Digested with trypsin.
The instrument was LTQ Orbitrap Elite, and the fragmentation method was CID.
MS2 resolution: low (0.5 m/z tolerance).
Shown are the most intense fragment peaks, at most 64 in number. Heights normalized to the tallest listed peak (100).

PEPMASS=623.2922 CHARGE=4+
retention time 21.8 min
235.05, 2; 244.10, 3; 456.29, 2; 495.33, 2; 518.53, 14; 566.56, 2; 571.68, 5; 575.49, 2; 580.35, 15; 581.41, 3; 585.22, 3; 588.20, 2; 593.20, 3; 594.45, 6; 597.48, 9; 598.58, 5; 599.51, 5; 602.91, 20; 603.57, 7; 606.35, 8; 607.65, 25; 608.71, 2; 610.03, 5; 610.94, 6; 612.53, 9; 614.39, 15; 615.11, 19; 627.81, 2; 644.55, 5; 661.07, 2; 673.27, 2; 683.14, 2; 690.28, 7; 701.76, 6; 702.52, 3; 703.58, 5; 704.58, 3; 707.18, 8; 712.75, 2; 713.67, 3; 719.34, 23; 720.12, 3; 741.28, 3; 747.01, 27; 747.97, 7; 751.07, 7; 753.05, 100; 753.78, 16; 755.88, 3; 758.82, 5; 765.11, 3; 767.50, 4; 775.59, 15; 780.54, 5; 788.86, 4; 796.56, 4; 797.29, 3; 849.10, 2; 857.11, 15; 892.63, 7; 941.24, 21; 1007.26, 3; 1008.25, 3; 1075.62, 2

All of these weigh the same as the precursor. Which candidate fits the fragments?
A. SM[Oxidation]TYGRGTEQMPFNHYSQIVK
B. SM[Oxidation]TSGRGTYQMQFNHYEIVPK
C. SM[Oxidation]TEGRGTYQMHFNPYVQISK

Answer B: SM[Oxidation]TSGRGTYQMQFNHYEIVPK. In terms of matched b and y ions, the counts are 7 for A, 16 for B and 5 for C.

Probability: 85%
Close rivals: SMTSGRGTYQM[Oxidation]QFNHYEIVPK [10%]
Explained peaks under the best match: b2 (235.05), y2 (244.10), y4 (456.29), y5 (585.22), y11^2 (703.58), y18^3 (719.34), y19^3 (753.05), y12^2 (767.50), y13^2 (849.10)